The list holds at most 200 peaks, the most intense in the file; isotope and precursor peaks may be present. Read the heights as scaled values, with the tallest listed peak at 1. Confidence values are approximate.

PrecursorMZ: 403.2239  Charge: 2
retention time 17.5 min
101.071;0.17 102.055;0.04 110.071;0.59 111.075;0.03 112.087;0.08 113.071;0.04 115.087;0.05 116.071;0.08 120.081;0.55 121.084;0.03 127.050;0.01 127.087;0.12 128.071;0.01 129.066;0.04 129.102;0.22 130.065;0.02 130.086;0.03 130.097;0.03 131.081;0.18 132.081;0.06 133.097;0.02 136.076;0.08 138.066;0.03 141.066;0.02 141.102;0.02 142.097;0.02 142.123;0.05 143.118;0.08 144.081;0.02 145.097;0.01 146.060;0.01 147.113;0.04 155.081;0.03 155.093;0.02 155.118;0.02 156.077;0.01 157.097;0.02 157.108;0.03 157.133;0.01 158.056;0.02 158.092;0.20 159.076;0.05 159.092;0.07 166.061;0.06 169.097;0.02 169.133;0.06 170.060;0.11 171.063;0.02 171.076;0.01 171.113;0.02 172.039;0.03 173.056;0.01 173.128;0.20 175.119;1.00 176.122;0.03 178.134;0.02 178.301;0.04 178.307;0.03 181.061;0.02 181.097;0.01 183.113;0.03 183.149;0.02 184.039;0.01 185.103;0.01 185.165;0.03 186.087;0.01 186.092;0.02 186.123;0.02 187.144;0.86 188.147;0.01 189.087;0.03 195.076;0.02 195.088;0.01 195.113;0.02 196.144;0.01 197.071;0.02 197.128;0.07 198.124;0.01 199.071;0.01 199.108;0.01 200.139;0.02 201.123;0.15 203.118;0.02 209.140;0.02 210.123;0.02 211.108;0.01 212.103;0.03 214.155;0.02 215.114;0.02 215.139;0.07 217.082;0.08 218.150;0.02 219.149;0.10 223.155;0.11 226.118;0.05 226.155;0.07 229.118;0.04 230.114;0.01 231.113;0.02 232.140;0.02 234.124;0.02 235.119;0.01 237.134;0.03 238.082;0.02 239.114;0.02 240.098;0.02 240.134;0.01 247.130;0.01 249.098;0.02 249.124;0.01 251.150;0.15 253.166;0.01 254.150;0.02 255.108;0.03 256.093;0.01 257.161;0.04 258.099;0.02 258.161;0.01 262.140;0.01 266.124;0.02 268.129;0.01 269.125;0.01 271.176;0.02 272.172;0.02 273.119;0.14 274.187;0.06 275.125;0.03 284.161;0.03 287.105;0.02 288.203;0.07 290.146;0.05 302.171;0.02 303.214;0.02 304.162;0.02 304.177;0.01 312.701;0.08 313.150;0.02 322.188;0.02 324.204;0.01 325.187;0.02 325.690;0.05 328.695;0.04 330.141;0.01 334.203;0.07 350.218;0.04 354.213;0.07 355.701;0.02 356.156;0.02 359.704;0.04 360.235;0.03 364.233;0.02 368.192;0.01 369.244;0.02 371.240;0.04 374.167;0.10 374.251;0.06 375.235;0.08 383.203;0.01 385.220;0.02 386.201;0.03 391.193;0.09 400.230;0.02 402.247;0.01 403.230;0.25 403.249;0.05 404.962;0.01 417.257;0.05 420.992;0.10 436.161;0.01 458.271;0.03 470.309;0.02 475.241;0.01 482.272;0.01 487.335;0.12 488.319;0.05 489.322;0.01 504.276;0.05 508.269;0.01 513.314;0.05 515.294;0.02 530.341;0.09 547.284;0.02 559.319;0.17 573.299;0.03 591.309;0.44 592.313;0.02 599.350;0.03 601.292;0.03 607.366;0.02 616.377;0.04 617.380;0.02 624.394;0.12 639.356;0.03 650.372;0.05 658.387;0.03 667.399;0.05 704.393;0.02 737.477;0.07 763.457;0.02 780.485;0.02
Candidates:
#1 TLSITDR (near certain)
Molecular formula: C33H60N10O13
Error: -1.1 ppm
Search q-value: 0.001
Source protein: Proteasome subunit beta (O3P69_002124, A0AAW0V606)
Protein's organism: Scylla paramamosain
Neutral mass: 804.433 Da
Peptide ends: one end was not made by the enzyme
Residues the ladder does not order: none
Peak identities: 175.119 [y1+] | 187.144 [a2+] | 591.309 [y5+] | 158.092 [y1-NH3+] | 273.119 [y2-NH3+] | 374.167 [y3-NH3+] | 391.193 [y3+] | 112.087 [imm R-NH3] | 215.139 [b2+] | 197.128 [b2-H2O+] | 504.276 [y4+] | 290.146 [y2+] | 157.108 [y1-H2O+] | 176.122 [y1+ isotope] | 573.299 [y5-H2O+] | 284.161 [b3-H2O+] | 592.313 [y5+ isotope] | 302.171 [b3+] | 704.393 [y6+] | 188.147 [a2+ isotope]

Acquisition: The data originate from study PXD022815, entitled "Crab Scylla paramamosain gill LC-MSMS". The biological material was derived from Scylla paramamosain. Cleavage enzyme: trypsin. Acquisition: HCD on Orbitrap Fusion Lumos.